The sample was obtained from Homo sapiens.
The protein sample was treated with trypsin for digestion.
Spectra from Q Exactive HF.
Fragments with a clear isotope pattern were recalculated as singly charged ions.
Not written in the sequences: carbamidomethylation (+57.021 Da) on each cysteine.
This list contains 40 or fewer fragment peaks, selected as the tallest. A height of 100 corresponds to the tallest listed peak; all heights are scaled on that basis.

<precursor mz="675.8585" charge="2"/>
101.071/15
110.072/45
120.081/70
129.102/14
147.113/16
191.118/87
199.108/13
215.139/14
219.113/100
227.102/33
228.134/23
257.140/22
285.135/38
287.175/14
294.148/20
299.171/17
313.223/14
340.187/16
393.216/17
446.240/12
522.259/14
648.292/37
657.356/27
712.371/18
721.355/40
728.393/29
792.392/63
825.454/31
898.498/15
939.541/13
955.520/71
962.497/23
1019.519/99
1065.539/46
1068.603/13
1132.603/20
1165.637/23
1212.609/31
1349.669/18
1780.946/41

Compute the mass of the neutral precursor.
It is 1349.702 Da, since (m/z − 1.00728) × 2 gives that value.

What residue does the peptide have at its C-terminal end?
Lysine [K].

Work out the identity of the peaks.
147.113 y1+ | 294.148 y2+ | 393.216 y3+ | 522.259 y4+ | 721.355 y6+ | 792.392 y7+ | 962.497 y9+ | 1019.519 y10+ | 1132.603 y11+ | 219.113 b2+ | 446.240 b5+ | 129.102 y1-H2O+ | 657.356 y6-CH4SO+ | 728.393 y7-CH4SO+ | 898.498 y9-CH4SO+ | 955.520 y10-CH4SO+ | 1068.603 y11-CH4SO+ | 191.118 a2+ | 228.134 int IGG | 299.171 int GGLA | 101.071 immonium Q | 120.081 immonium F

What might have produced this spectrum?
AFIGGLAAQEVM[Oxidation]K, probability 0.99